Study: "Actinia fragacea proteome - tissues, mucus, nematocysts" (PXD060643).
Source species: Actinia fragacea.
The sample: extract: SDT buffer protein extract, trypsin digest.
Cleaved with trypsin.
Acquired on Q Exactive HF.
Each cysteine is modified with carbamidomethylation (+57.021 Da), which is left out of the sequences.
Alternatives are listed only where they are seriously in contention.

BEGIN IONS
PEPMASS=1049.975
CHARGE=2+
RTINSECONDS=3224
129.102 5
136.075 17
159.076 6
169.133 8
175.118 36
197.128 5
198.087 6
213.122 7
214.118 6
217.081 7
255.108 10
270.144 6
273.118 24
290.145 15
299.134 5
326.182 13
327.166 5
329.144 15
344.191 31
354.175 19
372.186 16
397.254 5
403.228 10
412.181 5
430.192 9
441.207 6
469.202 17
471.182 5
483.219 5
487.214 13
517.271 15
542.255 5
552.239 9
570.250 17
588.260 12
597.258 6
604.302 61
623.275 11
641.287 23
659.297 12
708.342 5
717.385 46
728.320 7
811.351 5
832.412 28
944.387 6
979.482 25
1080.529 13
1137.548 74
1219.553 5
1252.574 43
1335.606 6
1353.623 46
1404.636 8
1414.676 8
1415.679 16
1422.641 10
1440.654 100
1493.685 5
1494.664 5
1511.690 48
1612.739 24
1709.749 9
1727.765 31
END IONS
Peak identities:
175.118,y1
290.145,y2
403.228,y3
517.271,y4
604.302,y5
717.385,y6
832.412,y7
979.482,y8
1080.529,y9
1137.548,y10
1252.574,y11
1353.623,y12
1440.654,y13
1511.690,y14
1612.739,y15
1727.765,y16
159.076,b2
273.118,b4
372.186,b5
487.214,b6
588.260,b7
659.297,b8
1335.606,y12-H2O
1422.641,y13-H2O
1493.685,y14-H2O
1494.664,y14-NH3
1709.749,y16-H2O
198.087,b3-H2O
255.108,b4-H2O
354.175,b5-H2O
469.202,b6-H2O
570.250,b7-H2O
641.287,b8-H2O
728.320,b9-H2O
944.387,b11-H2O
344.191,a5
214.118,int(GGV)
217.081,int(DT)
329.144,int(GGVD)
430.192,int(DISN)
Shortlist:
1) GTGGVDTASTDGTFDISNLDR, confident
Elemental formula: C85H135N25O37
Monoisotopic mass: 2097.9451 Da
Share of listed intensity explained: 84%
Bonds covered: 18 of 20
Measured neutral mass: 2097.935 Da